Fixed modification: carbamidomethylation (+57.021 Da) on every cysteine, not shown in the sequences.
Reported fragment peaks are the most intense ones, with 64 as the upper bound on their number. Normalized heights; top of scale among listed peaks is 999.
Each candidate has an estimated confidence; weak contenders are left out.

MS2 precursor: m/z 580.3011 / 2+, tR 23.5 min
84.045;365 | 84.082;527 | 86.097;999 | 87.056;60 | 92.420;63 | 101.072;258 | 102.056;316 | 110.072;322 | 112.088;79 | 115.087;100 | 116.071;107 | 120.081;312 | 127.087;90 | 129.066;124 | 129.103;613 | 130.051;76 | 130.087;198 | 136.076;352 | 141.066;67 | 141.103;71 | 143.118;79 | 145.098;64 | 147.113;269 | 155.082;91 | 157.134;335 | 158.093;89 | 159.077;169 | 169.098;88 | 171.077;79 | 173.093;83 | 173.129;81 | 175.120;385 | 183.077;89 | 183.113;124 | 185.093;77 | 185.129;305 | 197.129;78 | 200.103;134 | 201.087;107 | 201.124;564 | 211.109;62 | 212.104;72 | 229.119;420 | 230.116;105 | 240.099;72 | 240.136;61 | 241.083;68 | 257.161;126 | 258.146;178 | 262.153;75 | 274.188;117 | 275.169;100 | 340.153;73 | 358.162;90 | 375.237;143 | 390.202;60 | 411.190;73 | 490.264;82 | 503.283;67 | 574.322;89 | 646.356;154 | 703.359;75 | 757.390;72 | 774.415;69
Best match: VEEVEALDQK - 99%
Modifications: none; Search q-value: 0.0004; Protein: Alpha-1,4 glucan phosphorylase (PYGB, H0WCW9); Protein's organism: Cavia porcellus; Measured neutral mass: 1158.588 Da; Order not shown by the fragments: V1-E2
Marked peaks: {"84.045": "imm E-H2O", "84.082": "imm K-NH3", "86.097": "imm L/I", "101.072": "imm Q", "102.056": "imm E", "129.103": "y1-H2O", "130.087": "y1-NH3", "147.113": "y1", "201.124": "a2", "211.109": "b2-H2O", "229.119": "b2", "257.161": "y2-H2O", "258.146": "y2-NH3", "275.169": "y2", "340.153": "b3-H2O", "358.162": "b3", "390.202": "y3", "503.283": "y4", "574.322": "y5", "703.359": "y6"}

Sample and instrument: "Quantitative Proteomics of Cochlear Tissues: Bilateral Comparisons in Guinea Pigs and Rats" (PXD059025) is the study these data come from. Organisms in this study: Rattus norvegicus and Cavia porcellus. Conditions of this sample: run type: fraction series; material: cochlea (whole tissue); health: healthy; extract: SDS-PAGE in-gel trypsin digest; fraction: gel slice 3. The enzyme used for digestion was trypsin. MS2 spectra: HCD, acquired on Q Exactive.